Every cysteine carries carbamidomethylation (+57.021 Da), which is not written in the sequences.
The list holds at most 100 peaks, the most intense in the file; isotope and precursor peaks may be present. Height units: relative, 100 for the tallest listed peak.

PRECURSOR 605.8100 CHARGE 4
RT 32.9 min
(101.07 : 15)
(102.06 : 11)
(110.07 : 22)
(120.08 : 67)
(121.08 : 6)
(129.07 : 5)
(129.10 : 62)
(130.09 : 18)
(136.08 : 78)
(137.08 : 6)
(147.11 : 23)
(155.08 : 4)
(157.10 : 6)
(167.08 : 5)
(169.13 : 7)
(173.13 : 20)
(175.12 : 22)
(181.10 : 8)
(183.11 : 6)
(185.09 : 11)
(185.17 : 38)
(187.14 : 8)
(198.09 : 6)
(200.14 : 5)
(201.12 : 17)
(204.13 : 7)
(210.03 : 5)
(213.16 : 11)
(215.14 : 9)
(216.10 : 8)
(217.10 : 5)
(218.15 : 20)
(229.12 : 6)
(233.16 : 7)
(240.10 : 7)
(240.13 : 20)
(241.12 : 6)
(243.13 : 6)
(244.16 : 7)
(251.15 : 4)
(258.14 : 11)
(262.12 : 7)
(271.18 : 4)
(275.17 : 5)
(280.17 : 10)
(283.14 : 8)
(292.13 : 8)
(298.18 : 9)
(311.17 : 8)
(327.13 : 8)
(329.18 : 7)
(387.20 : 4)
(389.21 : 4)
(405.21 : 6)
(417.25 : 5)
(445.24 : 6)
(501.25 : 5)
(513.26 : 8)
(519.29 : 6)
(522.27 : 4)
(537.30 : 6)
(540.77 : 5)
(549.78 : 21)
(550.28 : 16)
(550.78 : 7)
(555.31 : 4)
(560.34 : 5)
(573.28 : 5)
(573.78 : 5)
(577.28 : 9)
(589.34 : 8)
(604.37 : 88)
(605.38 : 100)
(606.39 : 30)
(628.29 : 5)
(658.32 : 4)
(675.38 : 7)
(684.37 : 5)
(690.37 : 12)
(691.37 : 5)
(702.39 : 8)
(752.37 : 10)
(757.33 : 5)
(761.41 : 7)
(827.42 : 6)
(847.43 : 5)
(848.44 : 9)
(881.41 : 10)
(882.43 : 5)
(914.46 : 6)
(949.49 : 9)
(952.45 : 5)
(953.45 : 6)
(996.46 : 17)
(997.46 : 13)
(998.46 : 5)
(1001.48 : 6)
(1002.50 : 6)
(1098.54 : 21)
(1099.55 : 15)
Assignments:
147.11	y1+
218.15	y2+
577.28	y5+
690.37	y6+
827.42	y7+
914.46	y8+
1001.48	y9+
501.25	y9++
1098.54	y10+
549.78	y10++
573.28	y15+++
258.14	b2+
555.31	b5+
702.39	b6+
129.10	y1-H2O+
130.09	y1-NH3+
200.14	y2-H2O+
201.12	y2-NH3+
329.18	y3-H2O+
405.21	y7-H2O++
540.77	y10-H2O++
240.13	b2-H2O+
241.12	b2-NH3+
537.30	b5-H2O+
684.37	b6-H2O+
847.43	b7-H2O+
102.06	a1+
157.10	int(PS-CO)
167.08	int(PS-H2O)
185.09	int(PS)
187.14	int(LT-CO)
198.09	int(QS-H2O)
215.14	int(LT)
216.10	int(QS)
251.15	int(HL)
280.17	int(PSI-H2O)
292.13	int(YQ)
298.18	int(PSI)
445.24	int(PSIF)
522.27	int(PSSHL)
101.07	imm Q
110.07	imm H
120.08	imm F
136.08	imm Y
121.08	imm F 13C
137.08	imm Y 13C
550.28	y10++ 13C
550.78	y10++ 13C2
691.37	y6+ 13C
848.44	b7-H2O+ 13C
1099.55	y10+ 13C
Call: EKPSIFYQQSLPSSHLTEEAK with an M+1 precursor
Estimated probability: 0.90
Modified residues: none | Monoisotopic mass: 2418.2067 Da | Share of listed intensity explained: 53% | Bonds covered: 11 of 20 | Residues the ladder does not order: E1-K2, P3-I5, Y7-L11, T17-E19

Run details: The biological source of the sample is Homo sapiens. The sample: material: ejaculated spermatozoa. The sample was digested using trypsin. Method used for fragmentation: HCD.